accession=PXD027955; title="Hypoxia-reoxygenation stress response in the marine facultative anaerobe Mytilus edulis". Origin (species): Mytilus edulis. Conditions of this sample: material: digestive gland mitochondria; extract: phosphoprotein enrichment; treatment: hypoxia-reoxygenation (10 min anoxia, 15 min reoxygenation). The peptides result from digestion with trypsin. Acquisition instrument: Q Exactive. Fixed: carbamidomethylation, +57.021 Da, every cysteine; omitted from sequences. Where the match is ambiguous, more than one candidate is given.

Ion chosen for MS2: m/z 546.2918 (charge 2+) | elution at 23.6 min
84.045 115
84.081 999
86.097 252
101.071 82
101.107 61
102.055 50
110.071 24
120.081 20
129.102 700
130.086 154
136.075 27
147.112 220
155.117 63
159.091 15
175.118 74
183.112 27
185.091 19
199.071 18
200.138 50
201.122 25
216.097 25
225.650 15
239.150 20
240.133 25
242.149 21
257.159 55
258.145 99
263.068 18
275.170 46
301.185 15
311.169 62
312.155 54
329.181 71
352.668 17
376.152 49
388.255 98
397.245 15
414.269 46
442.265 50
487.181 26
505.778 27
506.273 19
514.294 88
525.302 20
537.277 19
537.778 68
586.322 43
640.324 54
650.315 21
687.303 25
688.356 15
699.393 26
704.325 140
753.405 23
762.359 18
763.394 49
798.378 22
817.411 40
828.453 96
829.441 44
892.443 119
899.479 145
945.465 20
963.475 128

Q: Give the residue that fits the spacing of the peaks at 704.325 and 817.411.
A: They sit 113.086 apart, and that matches leucine or isoleucine (L/I) (residue mass 113.084).

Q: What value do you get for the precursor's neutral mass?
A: Taking the proton mass 1.00728 off the m/z and then multiplying by 2 gives 1090.569 Da.

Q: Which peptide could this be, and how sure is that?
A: {"KAEIM(+15.99)DLQK": "confident, 99%"}

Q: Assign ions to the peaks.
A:
147.11: y1
275.17: y2
388.26: y3
650.32: y5
763.39: y6
892.44: y7
963.48: y8
200.14: b2
329.18: b3
442.27: b4
704.33: b6
352.67: b6²⁺
817.41: b7
945.47: b8
129.10: y1-H2O
130.09: y1-NH3
257.16: y2-H2O
258.15: y2-NH3
899.48: y8-CH4SO
183.11: b2-NH3
311.17: b3-H2O
312.16: b3-NH3
525.30: b5-CH4SO
640.32: b6-CH4SO
687.30: b6-NH3
101.11: a1
301.19: a3
414.27: a4
514.29: p-CH4SO²⁺
537.28: p-H2O²⁺
537.78: p-NH3²⁺
376.15: int. IM(+15.99)D
84.05: imm E-H2O
84.08: imm K-NH3
86.10: imm L/I
101.07: imm Q
102.06: imm E

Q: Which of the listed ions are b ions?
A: b2, b3, b4, b6, b7 and b8.